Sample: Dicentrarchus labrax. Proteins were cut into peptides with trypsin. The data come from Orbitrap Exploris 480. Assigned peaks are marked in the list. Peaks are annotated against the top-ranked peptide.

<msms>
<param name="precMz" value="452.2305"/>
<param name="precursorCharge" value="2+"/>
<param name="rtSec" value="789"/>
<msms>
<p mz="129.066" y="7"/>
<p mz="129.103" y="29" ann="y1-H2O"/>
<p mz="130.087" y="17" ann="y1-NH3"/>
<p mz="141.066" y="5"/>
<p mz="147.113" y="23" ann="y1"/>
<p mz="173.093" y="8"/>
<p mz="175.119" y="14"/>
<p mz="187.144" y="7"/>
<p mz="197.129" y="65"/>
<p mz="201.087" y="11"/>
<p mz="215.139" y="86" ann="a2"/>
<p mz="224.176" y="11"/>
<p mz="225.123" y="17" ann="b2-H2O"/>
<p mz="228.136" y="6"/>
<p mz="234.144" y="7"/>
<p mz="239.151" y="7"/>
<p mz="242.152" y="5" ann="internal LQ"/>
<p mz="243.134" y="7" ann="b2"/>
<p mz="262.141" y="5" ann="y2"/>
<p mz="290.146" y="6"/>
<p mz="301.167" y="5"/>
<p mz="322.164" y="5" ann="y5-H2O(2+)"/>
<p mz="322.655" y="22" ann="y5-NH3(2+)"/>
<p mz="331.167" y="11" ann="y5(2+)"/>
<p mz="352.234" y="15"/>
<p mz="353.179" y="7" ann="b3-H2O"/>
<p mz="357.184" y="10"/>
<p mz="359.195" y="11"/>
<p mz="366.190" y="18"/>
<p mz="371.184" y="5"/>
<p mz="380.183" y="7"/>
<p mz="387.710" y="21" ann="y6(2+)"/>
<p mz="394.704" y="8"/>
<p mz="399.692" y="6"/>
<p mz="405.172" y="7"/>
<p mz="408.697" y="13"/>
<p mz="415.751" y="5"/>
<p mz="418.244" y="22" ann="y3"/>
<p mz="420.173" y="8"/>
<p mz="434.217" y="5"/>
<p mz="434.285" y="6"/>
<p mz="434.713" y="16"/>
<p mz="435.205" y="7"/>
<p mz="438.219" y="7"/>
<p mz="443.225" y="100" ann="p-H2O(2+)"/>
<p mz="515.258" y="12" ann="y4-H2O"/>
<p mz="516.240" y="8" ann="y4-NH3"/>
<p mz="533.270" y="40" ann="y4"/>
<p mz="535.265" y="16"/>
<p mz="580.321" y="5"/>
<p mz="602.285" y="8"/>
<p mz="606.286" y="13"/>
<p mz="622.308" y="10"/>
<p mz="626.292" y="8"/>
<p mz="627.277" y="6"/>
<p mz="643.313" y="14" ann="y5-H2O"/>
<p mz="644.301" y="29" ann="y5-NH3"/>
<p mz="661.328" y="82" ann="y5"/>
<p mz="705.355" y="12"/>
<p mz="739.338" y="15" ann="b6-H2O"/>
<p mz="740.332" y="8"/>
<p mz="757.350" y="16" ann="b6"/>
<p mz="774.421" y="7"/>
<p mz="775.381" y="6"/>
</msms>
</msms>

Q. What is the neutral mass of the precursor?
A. By the relation M = (m/z − 1.00728) × 2, M is 902.446 Da.

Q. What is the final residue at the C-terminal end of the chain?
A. Lysine [K].

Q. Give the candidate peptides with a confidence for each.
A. ELQDRDK [0.99]

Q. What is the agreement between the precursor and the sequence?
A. The error is +0.8 ppm relative to the theoretical m/z of 452.2302.

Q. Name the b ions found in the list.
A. b2 and b6.

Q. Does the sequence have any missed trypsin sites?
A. Cleavage did not occur after R5; the total is 1.